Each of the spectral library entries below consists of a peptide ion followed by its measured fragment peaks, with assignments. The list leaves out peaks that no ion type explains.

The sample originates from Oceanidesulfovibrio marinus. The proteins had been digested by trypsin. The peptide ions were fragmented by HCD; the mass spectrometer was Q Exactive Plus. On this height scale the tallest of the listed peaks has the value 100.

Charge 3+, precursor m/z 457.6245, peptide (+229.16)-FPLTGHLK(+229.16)
110.072 100 immonium H
120.081 15 immonium F
167.093 11 internal GH-CO
195.088 8 internal GH
223.155 3 internal HL-CO
230.170 21 whole tag
251.150 5 internal HL
313.712 28 y3^2
342.223 8 y4^2
349.243 5 a1
376.275 66 y1
377.238 35 b1
392.747 4 y5^2
441.755 13 b6^2
451.620 6 precursor-H2O^3
474.292 3 b2
489.359 76 y2
497.815 8 y7^2
559.381 4 a3
587.373 13 b3
626.419 5 y3
660.427 3 a4
683.440 7 y4
688.423 12 b4
717.452 2 a5
727.433 5 b5-H2O
745.444 37 b5
784.488 4 y5
Probability correct: 0.99

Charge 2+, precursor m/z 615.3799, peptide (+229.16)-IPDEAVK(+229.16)
213.087 3 internal PD
230.170 76 whole tag
315.259 57 a1
342.129 2 internal PDE
343.254 100 b1
376.275 27 y1
413.167 3 internal PDEA
444.255 5 y6^2
475.344 8 y2
546.381 11 y3
555.333 17 b3
606.367 4 precursor-H2O^2
657.412 2 y4-H2O
675.424 23 y4
684.378 4 b4
755.414 3 b5
790.451 4 y5
854.484 3 b6
869.488 1 y6-H2O
887.503 86 y6
Probability correct: 0.99

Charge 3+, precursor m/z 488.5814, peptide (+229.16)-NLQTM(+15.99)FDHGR
101.072 13 immonium Q
110.072 31 immonium H
120.081 26 immonium F
158.093 7 y1-NH3
175.119 29 y1
185.104 17 y3^2
230.171 39 whole tag
232.141 22 y2
242.617 6 y4^2
316.151 13 y5^2
344.214 48 b1
357.670 11 y6-CH4SO^2
369.200 100 y3
389.669 5 y6^2
429.303 15 a2
457.298 56 b2
467.248 40 precursor-CH4SO^3
482.577 6 precursor-H2O^3
482.907 9 precursor-NH3^3
484.227 35 y4
557.363 5 a3
585.357 43 b3
631.296 43 y5
668.394 12 b4-H2O
686.405 19 b4
714.334 17 y6-CH4SO
778.334 8 y6
815.380 16 y7-CH4SO
879.379 6 y7
Probability correct: 0.99

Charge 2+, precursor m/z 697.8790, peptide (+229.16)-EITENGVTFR
112.087 10 immonium R-NH3
120.081 31 immonium F
158.092 25 y1-NH3
175.119 100 y1
221.128 21 internal TF-CO
230.170 93 whole tag
249.123 16 internal TF
305.160 31 y2-NH3
322.186 18 y2
331.217 28 a1
359.212 82 b1
406.208 28 y3-NH3
423.235 7 y3
444.301 9 a2
472.296 33 b2
573.345 13 b3
579.327 14 y5
688.873 35 precursor-H2O^2
689.368 42 precursor-NH3^2
693.366 30 y6
702.386 27 b4
816.430 13 b5
822.408 9 y7
873.449 34 b6
923.457 29 y8
944.522 8 a7
972.518 31 b7
1036.541 37 y9
1073.566 15 b8
Probability correct: 0.99